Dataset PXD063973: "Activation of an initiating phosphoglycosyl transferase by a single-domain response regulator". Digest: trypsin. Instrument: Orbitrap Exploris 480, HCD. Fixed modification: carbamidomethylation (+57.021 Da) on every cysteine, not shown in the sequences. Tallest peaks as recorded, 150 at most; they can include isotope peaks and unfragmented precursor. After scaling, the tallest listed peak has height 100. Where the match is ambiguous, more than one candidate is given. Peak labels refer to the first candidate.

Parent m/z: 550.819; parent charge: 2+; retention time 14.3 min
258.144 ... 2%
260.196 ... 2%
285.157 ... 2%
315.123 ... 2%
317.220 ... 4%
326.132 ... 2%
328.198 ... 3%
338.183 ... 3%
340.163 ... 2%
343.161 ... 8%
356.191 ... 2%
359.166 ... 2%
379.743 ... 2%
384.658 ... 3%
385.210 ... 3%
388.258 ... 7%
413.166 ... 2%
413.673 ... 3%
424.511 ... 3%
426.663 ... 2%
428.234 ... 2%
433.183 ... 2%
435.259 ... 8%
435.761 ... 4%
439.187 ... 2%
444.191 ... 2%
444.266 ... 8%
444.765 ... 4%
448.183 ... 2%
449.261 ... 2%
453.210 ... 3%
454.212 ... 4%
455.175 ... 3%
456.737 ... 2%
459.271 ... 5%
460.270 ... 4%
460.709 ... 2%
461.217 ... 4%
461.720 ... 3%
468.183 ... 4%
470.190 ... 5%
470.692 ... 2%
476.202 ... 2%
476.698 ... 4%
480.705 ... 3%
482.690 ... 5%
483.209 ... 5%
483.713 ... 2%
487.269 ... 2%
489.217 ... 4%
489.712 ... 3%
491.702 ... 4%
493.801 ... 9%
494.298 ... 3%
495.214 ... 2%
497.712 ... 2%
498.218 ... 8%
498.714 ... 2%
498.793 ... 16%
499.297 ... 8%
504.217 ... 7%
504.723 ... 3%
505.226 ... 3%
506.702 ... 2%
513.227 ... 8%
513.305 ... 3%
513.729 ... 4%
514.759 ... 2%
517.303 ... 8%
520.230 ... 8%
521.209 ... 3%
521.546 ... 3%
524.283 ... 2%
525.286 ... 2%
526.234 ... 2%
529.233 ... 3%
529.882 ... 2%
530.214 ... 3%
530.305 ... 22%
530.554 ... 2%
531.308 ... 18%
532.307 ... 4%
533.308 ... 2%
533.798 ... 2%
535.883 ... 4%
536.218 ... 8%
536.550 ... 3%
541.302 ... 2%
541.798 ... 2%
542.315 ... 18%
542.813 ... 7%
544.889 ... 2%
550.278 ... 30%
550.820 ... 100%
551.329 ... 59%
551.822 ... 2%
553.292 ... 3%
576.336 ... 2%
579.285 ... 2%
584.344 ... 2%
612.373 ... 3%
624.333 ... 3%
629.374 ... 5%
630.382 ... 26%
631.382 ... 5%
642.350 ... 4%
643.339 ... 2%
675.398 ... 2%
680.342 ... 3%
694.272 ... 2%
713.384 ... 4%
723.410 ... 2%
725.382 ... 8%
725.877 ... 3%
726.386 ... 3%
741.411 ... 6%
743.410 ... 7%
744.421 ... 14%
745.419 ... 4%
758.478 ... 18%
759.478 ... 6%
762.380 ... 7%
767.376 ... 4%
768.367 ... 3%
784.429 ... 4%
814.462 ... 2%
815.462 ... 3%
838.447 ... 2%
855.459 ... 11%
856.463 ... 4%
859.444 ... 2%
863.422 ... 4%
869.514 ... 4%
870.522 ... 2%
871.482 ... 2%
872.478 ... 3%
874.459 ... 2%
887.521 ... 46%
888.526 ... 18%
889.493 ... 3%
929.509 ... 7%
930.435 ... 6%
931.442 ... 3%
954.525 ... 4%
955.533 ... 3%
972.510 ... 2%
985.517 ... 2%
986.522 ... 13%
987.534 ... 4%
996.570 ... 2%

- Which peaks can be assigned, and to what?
  317.220 y3
326.132 b3-NH3
343.161 b3
379.743 y7++
385.210 internal-LEAA
388.258 y4
428.234 b8++
435.259 y8-H2O++
435.761 y8-H2O++ M+1
444.266 y8++
444.765 y8++ M+1
493.801 y9++
517.303 y5
542.315 parent-NH3++
542.813 parent-NH3++ M+1
550.820 parent++
584.344 b5
612.373 y6-H2O
630.382 y6
631.382 y6 M+1
713.384 b6
758.478 y7
759.478 y7 M+1
784.429 b7
838.447 b8-NH3
855.459 b8
856.463 b8 M+1
869.514 y8-H2O
870.522 y8-H2O M+1
887.521 y8
888.526 y8 M+1
954.525 b9
955.533 b9 M+1

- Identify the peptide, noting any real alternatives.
  NVEKLEAAVK
Estimated confidence: high
Alternatives: none close

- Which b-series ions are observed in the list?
  b3, b5, b6, b7, b8 and b9.

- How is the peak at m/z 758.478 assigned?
  The annotation at m/z 758.478 is y7, which stands for the last 7 residues (KLEAAVK), charge 1+.

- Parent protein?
  Oxidoreductase, short chain dehydrogenase/reductase family (MXAN_5838, Q1D048), residues 46 to 55.